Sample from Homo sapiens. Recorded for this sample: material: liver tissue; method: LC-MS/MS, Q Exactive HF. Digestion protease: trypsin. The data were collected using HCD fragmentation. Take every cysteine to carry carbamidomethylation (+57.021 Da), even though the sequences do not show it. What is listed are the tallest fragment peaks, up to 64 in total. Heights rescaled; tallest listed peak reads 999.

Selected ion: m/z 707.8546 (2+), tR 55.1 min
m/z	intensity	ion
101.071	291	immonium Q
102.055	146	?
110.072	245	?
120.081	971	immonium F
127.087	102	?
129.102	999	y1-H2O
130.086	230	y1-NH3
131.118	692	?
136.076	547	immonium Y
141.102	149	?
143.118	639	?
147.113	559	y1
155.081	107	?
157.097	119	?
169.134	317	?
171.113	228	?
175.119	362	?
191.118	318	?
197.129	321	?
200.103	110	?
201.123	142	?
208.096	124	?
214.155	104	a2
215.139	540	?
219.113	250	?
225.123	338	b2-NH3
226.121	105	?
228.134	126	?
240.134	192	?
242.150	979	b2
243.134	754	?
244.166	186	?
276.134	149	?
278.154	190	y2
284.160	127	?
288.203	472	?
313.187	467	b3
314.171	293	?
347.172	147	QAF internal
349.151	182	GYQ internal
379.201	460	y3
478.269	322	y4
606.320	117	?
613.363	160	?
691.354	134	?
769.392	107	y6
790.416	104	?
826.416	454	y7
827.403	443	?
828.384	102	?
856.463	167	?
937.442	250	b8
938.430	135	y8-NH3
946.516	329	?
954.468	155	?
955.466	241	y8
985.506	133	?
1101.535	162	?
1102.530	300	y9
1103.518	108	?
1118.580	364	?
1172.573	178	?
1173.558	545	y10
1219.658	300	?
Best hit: LQAFQ[Deamidated]GYQVTMK
Confidence in the match: 85%
Next best: LQAFQGYQ[Deamidated]VTMK, 10%
The fragments leave the site open.
Modified residues: deamidation on Q5
Molecular formula: C64H99N15O19S
Mass error: -1.1 ppm
Intensity explained: 46%
Taxon: Homo sapiens
Order not shown by the fragments: L1-Q2, Y7-Q8